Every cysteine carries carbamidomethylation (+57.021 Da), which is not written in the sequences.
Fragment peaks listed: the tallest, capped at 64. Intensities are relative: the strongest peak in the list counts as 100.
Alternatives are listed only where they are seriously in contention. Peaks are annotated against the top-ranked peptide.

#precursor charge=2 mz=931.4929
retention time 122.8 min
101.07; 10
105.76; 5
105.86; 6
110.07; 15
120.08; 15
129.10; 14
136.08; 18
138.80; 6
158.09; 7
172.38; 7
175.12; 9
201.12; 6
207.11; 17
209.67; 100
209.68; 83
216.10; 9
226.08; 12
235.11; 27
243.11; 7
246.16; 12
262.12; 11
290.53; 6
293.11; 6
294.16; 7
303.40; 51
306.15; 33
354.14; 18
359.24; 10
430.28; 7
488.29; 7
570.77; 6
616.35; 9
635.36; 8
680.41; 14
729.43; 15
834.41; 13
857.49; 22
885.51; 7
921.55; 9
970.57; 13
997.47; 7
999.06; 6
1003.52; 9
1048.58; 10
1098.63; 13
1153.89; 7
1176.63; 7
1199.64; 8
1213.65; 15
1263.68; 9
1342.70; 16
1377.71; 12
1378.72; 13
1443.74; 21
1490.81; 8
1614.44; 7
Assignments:
175.12: y1
246.16: y2
359.24: y3
488.29: y4
616.35: y5
729.43: y6
857.49: y7
970.57: y8
1098.63: y9
1213.65: y10
1342.70: y11
1443.74: y12
235.11: b2
306.15: b3
158.09: y1-NH3
207.11: a2
101.07: imm. Q
120.08: imm. F
Peptide: SFALTEDQLQLQELAR
Estimated probability: 99%
Also possible: n/a
Formula: C81H132N22O28
Backbone bonds with an ion: 14 of 15
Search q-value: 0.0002
Protein's organism: Drosophila melanogaster
Specificity: one end was not made by the enzyme
Order taken from the database: S1-F2

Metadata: The material is from Drosophila melanogaster. The protein sample was treated with trypsin for digestion. MS2 fragmentation method: HCD.